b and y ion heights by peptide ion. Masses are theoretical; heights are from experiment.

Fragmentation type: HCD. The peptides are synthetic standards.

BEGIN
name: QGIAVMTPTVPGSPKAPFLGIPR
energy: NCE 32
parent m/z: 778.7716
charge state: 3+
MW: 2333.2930
#m/e	Relative intensity	label
175.119	0.09	y1
186.087	0.25	b2
272.172	0.07	y2
299.171	0.46	b3
370.208	0.14	b4
385.256	0.06	y3
400.245	0.04	y7(2+)
442.277	0.06	y4
469.277	0.05	b5
548.337	0.08	y10(2+)
668.890	0.86	y13(2+)
702.430	0.05	y6
718.425	0.14	y14(2+)
768.948	0.05	y15(2+)
799.482	0.31	y7
817.475	0.51	y16(2+)
867.999	0.37	y17(2+)
870.520	0.17	y8
933.519	0.20	y18(2+)
983.053	0.08	y19(2+)
1018.572	0.09	y20(2+)
1095.667	0.23	y10
1182.699	0.06	y11
1239.721	0.08	y12
1336.774	1.00	y13
1536.890	0.05	y15
1633.942	0.11	y16
END

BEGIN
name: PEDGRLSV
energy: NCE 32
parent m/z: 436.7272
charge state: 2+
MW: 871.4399
#m/e	Relative intensity	label
118.086	0.06	y1
205.118	0.11	y2
227.103	0.13	b2
278.130	0.03	b5(2+)
334.672	0.01	b6(2+)
342.130	0.04	b3
378.188	0.05	b7(2+)
531.325	0.44	y5
555.252	0.02	b5
646.352	0.77	y6
755.368	0.01	b7
775.394	1.00	y7
END

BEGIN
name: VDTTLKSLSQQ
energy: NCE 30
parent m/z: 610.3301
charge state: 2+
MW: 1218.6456
#m/e	Relative intensity	label
147.076	1.00	y1
215.103	0.36	b2
275.135	0.08	y2
316.150	0.08	b3
362.167	0.09	y3
417.198	0.03	b4
503.282	0.02	y9(2+)
530.282	0.09	b5
562.283	0.04	y5
658.377	0.03	b6
690.378	0.25	y6
745.409	0.07	b7
803.462	0.14	y7
858.493	0.06	b8
904.510	0.10	y8
945.525	0.05	b9
1005.557	0.14	y9
1073.584	0.05	b10
1120.584	0.07	y10
END

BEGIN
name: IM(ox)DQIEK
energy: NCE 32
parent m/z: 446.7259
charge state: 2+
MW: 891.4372
#m/e	Relative intensity	label
147.113	0.29	y1
261.127	0.12	b2
276.155	0.25	y2
376.154	0.06	b3
389.239	0.19	y3
390.184	0.04	y6(2+)
504.212	0.27	b4
517.298	0.17	y4
617.296	0.04	b5
632.325	0.74	y5
779.360	1.00	y6
END

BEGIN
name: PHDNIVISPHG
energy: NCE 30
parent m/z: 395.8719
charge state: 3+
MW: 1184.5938
#m/e	Relative intensity	label
213.098	0.73	y2
232.598	0.06	b4(2+)
235.119	0.56	b2
255.637	0.02	y5(2+)
289.140	0.01	b5(2+)
310.151	0.97	y3
350.146	0.21	b3
397.183	0.31	y4
464.189	1.00	b4
510.267	0.59	y5
577.273	0.92	b5
609.336	0.14	y6
676.341	0.08	b6
END

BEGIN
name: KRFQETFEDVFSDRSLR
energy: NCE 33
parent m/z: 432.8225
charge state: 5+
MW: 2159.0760
#m/e	Relative intensity	label
175.119	0.20	y1
266.172	0.18	y4(2+)
288.203	0.05	y2
294.159	0.02	y7(3+)
323.685	0.03	y5(2+)
345.190	0.02	b5(2+)
367.201	0.50	y6(2+)
375.235	0.05	y3
395.714	0.08	b6(2+)
440.735	1.00	y7(2+)
469.248	0.10	b7(2+)
490.270	0.16	y8(2+)
533.769	0.05	b8(2+)
547.783	0.12	y9(2+)
560.330	0.03	b4
591.283	0.17	b9(2+)
612.304	0.01	y10(2+)
689.373	0.05	b5
790.421	0.03	b6
END

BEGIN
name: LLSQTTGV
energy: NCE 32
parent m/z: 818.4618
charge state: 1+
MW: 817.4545
#m/e	Relative intensity	label
118.086	0.02	y1
175.108	0.21	y2
227.175	1.00	b2
276.155	0.24	y3
314.207	0.25	b3
377.203	0.35	y4
442.266	0.17	b4
505.262	0.14	y5
543.314	0.29	b5
592.294	0.14	y6
644.361	0.11	b6
701.383	0.05	b7
END